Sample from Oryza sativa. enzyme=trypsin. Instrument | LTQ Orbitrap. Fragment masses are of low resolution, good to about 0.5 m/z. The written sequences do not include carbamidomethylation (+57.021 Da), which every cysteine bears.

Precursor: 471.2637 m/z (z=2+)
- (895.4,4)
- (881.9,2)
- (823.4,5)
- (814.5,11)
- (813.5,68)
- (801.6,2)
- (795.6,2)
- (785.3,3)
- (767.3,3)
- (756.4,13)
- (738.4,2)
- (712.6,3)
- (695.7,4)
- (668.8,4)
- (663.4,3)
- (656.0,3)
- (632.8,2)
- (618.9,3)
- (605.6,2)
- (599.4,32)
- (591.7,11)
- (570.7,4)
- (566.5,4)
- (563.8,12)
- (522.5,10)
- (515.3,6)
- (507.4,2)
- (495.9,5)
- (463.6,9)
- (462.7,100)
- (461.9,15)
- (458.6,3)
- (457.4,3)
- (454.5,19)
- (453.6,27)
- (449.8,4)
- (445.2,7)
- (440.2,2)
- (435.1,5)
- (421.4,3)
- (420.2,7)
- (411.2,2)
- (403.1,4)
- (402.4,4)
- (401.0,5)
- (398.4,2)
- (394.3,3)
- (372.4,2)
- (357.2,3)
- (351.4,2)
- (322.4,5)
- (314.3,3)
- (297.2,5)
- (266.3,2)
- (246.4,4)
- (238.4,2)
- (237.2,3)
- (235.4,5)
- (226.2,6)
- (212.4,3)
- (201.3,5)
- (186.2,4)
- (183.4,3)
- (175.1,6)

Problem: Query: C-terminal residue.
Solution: Arginine, i.e. R.

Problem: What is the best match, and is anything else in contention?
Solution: KGSFSLFR
Probability correct: 99%

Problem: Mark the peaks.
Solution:
m/z 175.1: y1
m/z 322.4: y2
m/z 522.5: y4
m/z 756.4: y6
m/z 813.5: y7
m/z 186.2: b2
m/z 420.2: b4
m/z 767.3: b7
m/z 738.4: y6-H2O
m/z 462.7: precursor-H2O^2+
m/z 814.5: y7 M+1